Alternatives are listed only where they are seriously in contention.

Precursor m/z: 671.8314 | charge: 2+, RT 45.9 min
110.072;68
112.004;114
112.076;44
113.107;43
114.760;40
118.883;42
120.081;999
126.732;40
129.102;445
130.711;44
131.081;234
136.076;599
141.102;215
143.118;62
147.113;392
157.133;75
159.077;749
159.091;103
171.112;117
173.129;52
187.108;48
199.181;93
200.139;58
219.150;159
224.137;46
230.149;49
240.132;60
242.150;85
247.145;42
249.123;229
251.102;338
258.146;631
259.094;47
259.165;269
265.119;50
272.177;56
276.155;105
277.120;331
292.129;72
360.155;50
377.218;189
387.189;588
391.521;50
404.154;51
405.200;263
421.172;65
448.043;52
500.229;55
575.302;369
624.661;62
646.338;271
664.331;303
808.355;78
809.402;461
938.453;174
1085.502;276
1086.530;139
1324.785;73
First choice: TGVFEYAGIEEK (confidence 99%)
Modifications: none
Molecular formula: C61H91N13O21
Backbone bonds with an ion: 8 of 11
From protein: Glycerophosphoryl diester phosphodiesterase (TPE_0586, S5ZKK9)
Assigned peaks:
* 120.081 = imm F
* 159.077 = b2
* 258.146 = b3
* 136.076 = imm Y
* 387.189 = y3-18
* 809.402 = y7
* 129.102 = y1-18
* 147.113 = y1
* 575.302 = y5
* 277.120 = FE internal
* 1085.502 = y9
* 646.338 = y6
* 405.200 = y3
* 131.081 = a2
* 249.123 = FE-28 internal
* 938.453 = b9
* 219.150 = VF-28 internal
* 171.112 = GI internal
* 276.155 = y2
* 242.150 = AGI internal
* 292.129 = YAG internal
* 421.172 = EYAG internal
* 143.118 = GI-28 internal
* 240.132 = b3-18
* 230.149 = a3
* 247.145 = VF internal

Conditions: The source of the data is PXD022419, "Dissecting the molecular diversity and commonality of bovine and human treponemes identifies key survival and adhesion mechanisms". Peptides were generated by digestion with trypsin. Data were collected on Q Exactive.